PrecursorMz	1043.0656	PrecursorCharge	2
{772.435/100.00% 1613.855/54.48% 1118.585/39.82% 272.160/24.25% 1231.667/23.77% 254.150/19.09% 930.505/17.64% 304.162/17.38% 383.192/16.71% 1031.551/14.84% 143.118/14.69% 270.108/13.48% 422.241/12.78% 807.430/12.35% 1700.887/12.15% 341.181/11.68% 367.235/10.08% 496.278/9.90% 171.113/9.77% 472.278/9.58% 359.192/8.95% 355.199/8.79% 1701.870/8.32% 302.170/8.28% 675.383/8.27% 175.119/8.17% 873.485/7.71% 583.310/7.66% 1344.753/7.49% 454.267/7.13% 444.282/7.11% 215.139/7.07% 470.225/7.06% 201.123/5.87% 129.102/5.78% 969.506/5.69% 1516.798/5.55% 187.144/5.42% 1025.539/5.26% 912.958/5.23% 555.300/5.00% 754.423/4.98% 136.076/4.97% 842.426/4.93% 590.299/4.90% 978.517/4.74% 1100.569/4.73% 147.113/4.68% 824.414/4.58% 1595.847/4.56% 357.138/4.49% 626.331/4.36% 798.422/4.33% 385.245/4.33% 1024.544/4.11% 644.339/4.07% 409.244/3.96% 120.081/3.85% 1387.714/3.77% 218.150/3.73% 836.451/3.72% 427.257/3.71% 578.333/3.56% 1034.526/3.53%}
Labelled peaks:
147.11,y1 +K
218.15,y2 +A
422.24,y4 +GF
578.33,y6 +GV
675.38,y7 +P
772.44,y8 +P
873.49,y9 +T
930.51,y10 +G
1031.55,y11 +T
1118.59,y12 +S
1231.67,y13 +I
1344.75,y14 +I
1516.80,y16 +GD
1613.86,y17 +P
807.43,y17++
1700.89,y18 +S
171.11,b2 +GI
272.16,b3 +T
385.25,b4 +L
472.28,b5 +S
129.10,y1-H2O
201.12,y2-NH3
1100.57,y12-H2O
1595.85,y17-H2O
798.42,y17-H2O++
842.43,y18-NH3++
254.15,b3-H2O
367.24,b4-H2O
454.27,b5-H2O
836.45,b9-H2O
143.12,a2
444.28,a5
187.14,IT-CO internal
215.14,IT internal
270.11,PGD internal
302.17,TLS internal
355.20,LSPG internal
357.14,SPGD internal
359.19,ISTG internal
383.19,PGDI internal
496.28,PGDII internal
583.31,PGDIIS internal
120.08,imm F
Top hit: GITLSPGDIISTGTPPGVGFAK
Confidence in the match: secure
Next best: none in contention
PTMs: none
Formula: C94H153N23O30
Backbone bonds with an ion: 17 of 21
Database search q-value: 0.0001
Residues whose order the peaks leave open: G1-I2, G7-D8, G17-V18, G19-F20

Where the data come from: Conditions of this sample: organism: Metallosphaera javensis; material: whole cells; treatment: none (host monoculture). Proteolysis was carried out with trypsin. These are HCD spectra acquired on Orbitrap Exploris 480.